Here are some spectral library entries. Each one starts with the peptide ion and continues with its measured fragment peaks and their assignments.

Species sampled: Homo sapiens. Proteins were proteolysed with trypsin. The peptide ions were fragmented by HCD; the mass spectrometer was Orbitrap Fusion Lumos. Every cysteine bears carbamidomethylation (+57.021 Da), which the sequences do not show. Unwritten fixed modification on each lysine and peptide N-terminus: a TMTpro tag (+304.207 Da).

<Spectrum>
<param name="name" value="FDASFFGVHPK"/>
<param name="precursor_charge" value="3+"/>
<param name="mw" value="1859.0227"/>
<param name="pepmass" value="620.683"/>
<mz_values>110.071 120.080 149.484 149.493 149.498 149.503 178.398 230.169 305.214 315.218 329.216 334.213 343.218 388.287 413.129 418.300 427.720 451.319 538.351 544.169 548.371 567.308 588.291 613.394 638.344 657.426 685.427 707.366 725.377 780.452 844.450 850.450 852.457 868.481 872.444 885.534 1019.511 1076.533 1147.608 1175.600</mz_values>
<intensity_values>43 25 5 6 13 10 26 6 9 7 6 9 9 10 7 5 6 49 17 7 100 8 14 6 7 10 7 7 16 5 5 7 9 5 21 9 11 41 8 21</intensity_values>
<ion>"immonium H" "immonium F" "" "" "" "" "" "" "whole tag" "" "" "" "y3^2" "" "" "" "" "y1" "" "" "y2" "b2" "" "" "b3" "" "y3" "b4-18" "b4" "" "a5" "" "" "" "b5" "" "b6" "b7" "a8" "b8"</ion>
</Spectrum>
Estimated confidence: secure, 99%

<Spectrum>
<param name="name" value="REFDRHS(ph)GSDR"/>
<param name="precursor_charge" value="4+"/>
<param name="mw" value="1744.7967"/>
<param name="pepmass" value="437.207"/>
<mz_values>110.071 139.086 167.081 175.118 178.399 195.076 238.118 318.206 320.642 352.716 357.708 366.713 367.534 373.211 379.229 388.235 398.693 408.208 408.455 408.705 412.711 412.962 417.214 417.464 426.729 434.198 451.319 491.907 496.234 496.266 496.567 497.907 498.241 503.219 504.780 529.740 538.351 594.262 609.388 635.404</mz_values>
<intensity_values>10 6 30 26 15 11 38 14 8 5 27 14 7 5 6 51 11 8 30 14 100 53 18 7 11 7 23 12 9 7 10 11 12 15 5 5 91 6 8 6</intensity_values>
<ion>"immonium H" "" "" "y1" "" "" "" "" "y6-98^2" "" "" "" "" "" "" "" "y7-98^2" "" "" "" "prec-98^4" "prec-98^4 13C" "" "" "b4^2" "y4" "" "" "" "b5-17^2" "" "" "" "y5-98" "b5^2" "y9-98^2" "" "y10-98^2" "" ""</ion>
</Spectrum>
Estimated confidence: probable, 95%

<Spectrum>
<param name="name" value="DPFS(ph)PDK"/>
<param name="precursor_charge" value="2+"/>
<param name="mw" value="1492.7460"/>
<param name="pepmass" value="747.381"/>
<mz_values>178.396 230.169 233.179 305.213 366.714 388.287 420.241 451.319 537.763 566.347 636.367 663.398 664.361 689.385 698.390 707.396 732.420 733.382 738.374 751.392 815.404 816.404 820.416 821.422 879.487 945.461 958.530 963.471 976.540 994.550 1043.437 1074.517 1091.566 1166.611 1233.644 1234.639 1235.636 1238.647 1240.654 1258.664</mz_values>
<intensity_values>6 6 2 7 3 5 65 23 2 2 2 34 5 6 100 31 18 29 3 3 2 3 2 2 3 7 2 4 45 7 3 8 3 2 3 10 12 9 11 2</intensity_values>
<ion>"" "" "" "whole tag" "y4-98^2" "" "b1" "y1" "y6^2" "y2" "a3" "y3" "b3" "" "prec-98^2" "" "y4-98" "b4-98" "prec-18^2" "" "" "" "" "" "y5-98" "b6-98" "" "" "y6-98" "" "b6" "y6" "" "" "" "" "" "" "" ""</ion>
</Spectrum>
Estimated confidence: secure, 99%

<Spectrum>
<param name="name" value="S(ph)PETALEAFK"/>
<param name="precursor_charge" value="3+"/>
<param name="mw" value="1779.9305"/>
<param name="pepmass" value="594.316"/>
<mz_values>120.080 178.395 230.169 243.133 305.213 328.689 342.187 374.235 378.223 391.175 400.180 426.694 451.319 452.282 466.263 474.776 541.344 545.340 547.340 548.372 552.367 554.345 598.387 661.382 669.424 683.367 684.366 698.306 699.435 754.403 772.413 781.343 783.434 798.466 829.472 852.380 870.390 905.521 976.540 983.476</mz_values>
<intensity_values>39 15 8 10 11 13 18 16 10 29 17 30 100 9 12 32 11 47 9 11 41 33 65 19 45 11 37 15 11 9 17 32 21 26 36 36 36 10 11 11</intensity_values>
<ion>"immonium F" "" "" "internal-LE" "whole tag" "" "" "" "" "" "" "" "y1" "" "" "" "" "" "" "" "" "" "y2" "" "y3" "" "" "b3" "" "" "b5-98" "b4-18" "" "y4" "" "b5-18" "b5" "" "" "b6"</ion>
</Spectrum>
Estimated confidence: secure, 99%

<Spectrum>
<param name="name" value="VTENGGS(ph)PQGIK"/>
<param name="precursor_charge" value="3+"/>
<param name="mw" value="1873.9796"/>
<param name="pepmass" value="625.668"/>
<mz_values>167.081 196.108 224.103 226.118 230.170 305.214 404.283 415.259 423.772 451.320 458.282 483.254 486.793 491.766 492.259 500.772 505.330 505.764 506.257 514.770 523.283 564.404 569.793 570.286 576.368 578.799 587.333 593.010 598.796 607.309 621.425 634.372 651.399 732.457 748.415 749.483 805.436 862.457 914.452 931.478</mz_values>
<intensity_values>6 13 12 13 7 7 21 9 23 100 9 10 7 13 74 66 12 7 17 34 16 27 8 15 13 24 8 12 9 21 100 23 7 36 33 28 34 10 7 51</intensity_values>
<ion>"" "" "" "internal-PQ" "" "whole tag" "b1" "y5-17^2" "y5^2" "y1" "y6-98^2" "" "y7-98^2" "" "" "" "b2" "" "" "" "" "y2" "" "" "" "" "" "prec-98^3" "" "" "y3" "b3" "" "y4-17" "b4" "y4" "b5" "b6" "" "b7-98"</ion>
</Spectrum>
Estimated confidence: secure, 99%